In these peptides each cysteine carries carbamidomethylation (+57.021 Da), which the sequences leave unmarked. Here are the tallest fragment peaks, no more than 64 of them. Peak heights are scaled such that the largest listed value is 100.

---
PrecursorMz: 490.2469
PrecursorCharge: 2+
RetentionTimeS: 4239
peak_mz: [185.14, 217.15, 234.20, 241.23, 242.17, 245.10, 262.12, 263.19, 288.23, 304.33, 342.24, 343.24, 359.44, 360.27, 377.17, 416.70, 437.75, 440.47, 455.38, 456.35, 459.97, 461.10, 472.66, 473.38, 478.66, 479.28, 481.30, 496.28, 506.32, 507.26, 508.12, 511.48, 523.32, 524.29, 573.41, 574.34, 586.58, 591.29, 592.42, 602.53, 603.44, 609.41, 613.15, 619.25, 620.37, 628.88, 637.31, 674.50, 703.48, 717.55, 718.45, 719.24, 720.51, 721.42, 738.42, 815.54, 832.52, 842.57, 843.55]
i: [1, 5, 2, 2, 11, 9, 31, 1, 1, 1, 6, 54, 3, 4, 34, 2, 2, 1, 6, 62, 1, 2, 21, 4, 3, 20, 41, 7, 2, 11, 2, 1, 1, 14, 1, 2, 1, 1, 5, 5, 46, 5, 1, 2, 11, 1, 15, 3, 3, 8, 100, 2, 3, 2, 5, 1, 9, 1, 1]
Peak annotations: 242.17 = y2 +GR[Label:13C(6)15N(4)]; 343.24 = y3 +T; 456.35 = y4 +I; 603.44 = y5 +F; 718.45 = y6 +D; 832.52 = y7 +N; 416.70 = y7^2; 262.12 = b2 +FN; 377.17 = b3 +D; 524.29 = b4 +F; 637.31 = b5 +I; 738.42 = b6 +T; 245.10 = b2-NH3; 360.27 = b3-NH3; 506.32 = b4-H2O; 507.26 = b4-NH3; 620.37 = b5-NH3; 720.51 = b6-H2O; 234.20 = a2; 496.28 = a4; 609.41 = a5; 481.30 = prec-H2O^2; 508.12 = b4-NH3 isotope
Best candidate: FNDFITGR[Label:13C(6)15N(4)]
ID confidence: secure
Cleavages seen: 6 of 7 | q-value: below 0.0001 | Protein's organism: Staphylococcus aureus | Neutral mass: 978.479 Da | Residues the ladder does not order: G7-R8

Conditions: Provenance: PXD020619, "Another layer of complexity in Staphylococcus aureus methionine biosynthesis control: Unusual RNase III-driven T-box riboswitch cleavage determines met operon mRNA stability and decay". Source species: Staphylococcus aureus subsp. aureus str. Newman. Enzyme used for proteolysis: trypsin. How were the ions fragmented? By CID. Expect fragment mass errors of up to 0.5 m/z.